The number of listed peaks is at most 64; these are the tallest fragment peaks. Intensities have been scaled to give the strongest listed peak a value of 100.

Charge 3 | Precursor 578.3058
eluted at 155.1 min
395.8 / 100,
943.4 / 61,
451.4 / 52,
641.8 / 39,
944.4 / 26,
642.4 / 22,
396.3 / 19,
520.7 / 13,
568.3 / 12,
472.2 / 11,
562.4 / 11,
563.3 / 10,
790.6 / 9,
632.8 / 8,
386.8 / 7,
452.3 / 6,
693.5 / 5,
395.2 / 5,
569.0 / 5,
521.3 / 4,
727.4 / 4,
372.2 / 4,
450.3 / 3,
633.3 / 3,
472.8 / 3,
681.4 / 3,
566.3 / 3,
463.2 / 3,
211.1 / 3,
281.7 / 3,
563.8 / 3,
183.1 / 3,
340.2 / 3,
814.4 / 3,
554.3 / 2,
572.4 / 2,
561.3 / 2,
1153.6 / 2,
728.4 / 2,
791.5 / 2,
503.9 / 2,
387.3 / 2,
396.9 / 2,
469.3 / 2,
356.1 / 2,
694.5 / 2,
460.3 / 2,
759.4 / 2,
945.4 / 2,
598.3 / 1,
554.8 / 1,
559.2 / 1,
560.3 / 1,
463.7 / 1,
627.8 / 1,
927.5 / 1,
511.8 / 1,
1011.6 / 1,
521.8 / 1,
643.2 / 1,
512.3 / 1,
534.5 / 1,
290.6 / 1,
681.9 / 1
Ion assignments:
  451.4 y1
  693.5 y3
  790.6 y4
  395.8 y4++
  681.4 y9++
  372.2 b3
  727.4 b6
  814.4 b7
  943.4 b8
  472.2 b8++
  520.7 b9++
  1153.6 b10
  641.8 b11++
  562.4 y2-H2O
  463.2 b8-H2O++
  568.3 y7++ or b10-H2O++
  572.4 parent-H2O+++
  694.5 y3 isotope
  728.4 b6 isotope
  791.5 y4 isotope
  944.4 b8 isotope
Possible sequences:
#1 SQRPEESEPLEK(tmtpro) (99%)
Mods: a TMTpro tag on K12; Molecular formula: C67[13C]7H122N18[15N]2O27; Precursor error: -0.5 ppm; Share of listed intensity explained: 71%; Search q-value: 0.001; Source protein: 5'-nucleotidase domain-containing protein 1 (NT5DC1, Q5TFE4); Protein positions: 345-356; Stretches of unproven order: S1-R3, P4-E6

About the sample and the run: In terms of species, the sample is from Homo sapiens. Cleaved with trypsin. Ions fragmented via CID. MS2 resolution: low (0.5 m/z tolerance).